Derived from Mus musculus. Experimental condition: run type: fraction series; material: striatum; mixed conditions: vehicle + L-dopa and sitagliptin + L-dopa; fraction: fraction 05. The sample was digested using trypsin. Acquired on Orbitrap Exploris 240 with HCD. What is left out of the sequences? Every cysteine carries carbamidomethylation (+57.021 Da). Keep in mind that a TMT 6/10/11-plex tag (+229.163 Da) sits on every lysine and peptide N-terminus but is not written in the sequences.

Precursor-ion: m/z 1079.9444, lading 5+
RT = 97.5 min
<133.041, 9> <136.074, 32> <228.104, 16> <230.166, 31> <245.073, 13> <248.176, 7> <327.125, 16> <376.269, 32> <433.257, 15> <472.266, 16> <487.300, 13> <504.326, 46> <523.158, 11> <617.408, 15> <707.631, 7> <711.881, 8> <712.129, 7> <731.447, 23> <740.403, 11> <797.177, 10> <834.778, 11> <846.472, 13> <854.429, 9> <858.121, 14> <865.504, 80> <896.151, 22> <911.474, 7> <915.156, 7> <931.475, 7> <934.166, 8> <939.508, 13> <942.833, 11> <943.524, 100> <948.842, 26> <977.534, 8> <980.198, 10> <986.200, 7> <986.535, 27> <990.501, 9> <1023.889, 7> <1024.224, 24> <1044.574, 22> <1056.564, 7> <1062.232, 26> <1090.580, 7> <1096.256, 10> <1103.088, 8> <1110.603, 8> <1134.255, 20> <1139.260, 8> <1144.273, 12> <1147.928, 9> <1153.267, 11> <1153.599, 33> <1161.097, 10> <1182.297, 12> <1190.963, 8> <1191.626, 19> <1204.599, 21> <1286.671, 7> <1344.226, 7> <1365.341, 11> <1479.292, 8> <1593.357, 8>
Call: YKDPCRLGPGEEKPWAIGTLLDTN[+0.9840]GLYDEDVCTPDNLQK (confidence 0.65); YKDPCR[+0.9840]LGPGEEKPWAIGTLLDTNGLYDEDVCTPDNLQK (confidence 0.15)
The doubt is over which residue is modified.
Measured neutral mass: 5394.686 Da
Assignments under the best match: 943.524 = y6; 865.504 = b3; 504.326 = y2; 1153.599 = b25³⁺ 13C; 376.269 = y1; 136.074 = imm(Y); 230.166 = whole tag; 1062.232 = b22³⁺; 1024.224 = b21³⁺ 13C; 731.447 = y4; 1044.574 = y7; 1204.599 = y8; 1134.255 = b24³⁺; 327.125 = internal PDN; 472.266 = y6²⁺; 617.408 = y3; 433.257 = b3²⁺; 858.121 = b16³⁺; 487.300 = y2-NH3; 245.073 = internal DE; 846.472 = y5; 523.158 = internal YDED; 1153.267 = b25³⁺; 133.041 = imm(C(cam)); 1190.963 = b26³⁺; 1023.889 = b21³⁺; 986.200 = b20³⁺; 1286.671 = b16²⁺